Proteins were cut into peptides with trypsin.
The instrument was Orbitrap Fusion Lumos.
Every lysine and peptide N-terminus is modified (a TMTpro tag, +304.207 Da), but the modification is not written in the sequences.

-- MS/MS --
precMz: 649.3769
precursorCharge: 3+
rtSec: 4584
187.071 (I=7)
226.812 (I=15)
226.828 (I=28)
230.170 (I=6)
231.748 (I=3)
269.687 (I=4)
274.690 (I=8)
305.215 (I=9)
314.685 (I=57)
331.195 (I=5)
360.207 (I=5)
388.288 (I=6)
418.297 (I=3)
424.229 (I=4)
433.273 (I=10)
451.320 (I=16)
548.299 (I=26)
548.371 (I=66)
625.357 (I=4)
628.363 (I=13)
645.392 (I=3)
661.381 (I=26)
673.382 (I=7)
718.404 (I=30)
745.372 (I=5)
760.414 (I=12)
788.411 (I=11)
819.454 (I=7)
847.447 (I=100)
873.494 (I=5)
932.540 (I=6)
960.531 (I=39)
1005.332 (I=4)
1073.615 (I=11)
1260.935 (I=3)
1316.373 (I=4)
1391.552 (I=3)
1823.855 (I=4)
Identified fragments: int. GE (187.07); y2^2 (274.69); intact tag (305.22); y3-NH3^2 (314.69); b1 (433.27); y1 (451.32); b2 (548.30); y2 (548.37); y3-NH3 (628.36); y3 (645.39); b3 (661.38); b4 (718.40); y4 (760.41); a5 (819.45); b5 (847.45); y5 (873.49); a6 (932.54); b6 (960.53); b7 (1073.62)
Candidate sequences: {"QDIGEILIDN(-17.03)PK": 0.75}
Measured neutral mass: 1945.109 Da